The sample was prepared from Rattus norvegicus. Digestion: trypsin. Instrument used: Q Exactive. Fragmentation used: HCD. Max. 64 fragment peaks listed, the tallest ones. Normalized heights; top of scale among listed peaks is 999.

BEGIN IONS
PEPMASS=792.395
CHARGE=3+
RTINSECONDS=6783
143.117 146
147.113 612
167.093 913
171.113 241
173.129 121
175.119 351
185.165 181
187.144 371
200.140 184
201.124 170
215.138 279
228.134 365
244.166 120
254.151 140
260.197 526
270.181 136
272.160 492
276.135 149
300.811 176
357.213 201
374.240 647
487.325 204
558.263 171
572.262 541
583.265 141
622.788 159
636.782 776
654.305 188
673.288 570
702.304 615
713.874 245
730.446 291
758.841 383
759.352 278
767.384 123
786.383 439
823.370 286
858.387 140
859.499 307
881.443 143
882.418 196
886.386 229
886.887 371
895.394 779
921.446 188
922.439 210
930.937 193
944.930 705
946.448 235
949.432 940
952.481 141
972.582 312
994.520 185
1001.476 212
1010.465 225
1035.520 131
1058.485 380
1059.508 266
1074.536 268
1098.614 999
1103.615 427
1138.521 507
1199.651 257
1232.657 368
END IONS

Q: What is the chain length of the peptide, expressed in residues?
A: 20 amino acid residues.

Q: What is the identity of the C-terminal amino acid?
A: K, that is, lysine.

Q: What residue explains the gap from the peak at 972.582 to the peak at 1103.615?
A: The difference is 131.033, which corresponds to methionine (M), residue mass 131.040.

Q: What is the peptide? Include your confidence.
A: TREGNDLYH[+57.0215]EMIESGVINLK (0.90)

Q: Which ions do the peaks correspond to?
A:
m/z 147.113: y1
m/z 200.140: internal IN-CO
m/z 228.134: internal IN
m/z 244.166: y4^2
m/z 260.197: y2
m/z 270.181: internal GVI
m/z 357.213: y3-NH3
m/z 374.240: y3
m/z 487.325: y4
m/z 558.263: b5
m/z 572.262: b9^2
m/z 636.782: b10^2
m/z 673.288: b6
m/z 702.304: b11^2
m/z 713.874: y12^2
m/z 730.446: y7
m/z 758.841: b12^2
m/z 786.383: b7
m/z 823.370: b13^2
m/z 859.499: y8
m/z 886.386: b15-H2O^2
m/z 886.887: b15-NH3^2
m/z 895.394: b15^2
m/z 921.446: a8
m/z 944.930: b16^2
m/z 949.432: b8
m/z 972.582: y9
m/z 1001.476: b17^2
m/z 1058.485: b18^2
m/z 1059.508: y18^2
m/z 1103.615: y10
m/z 1232.657: y11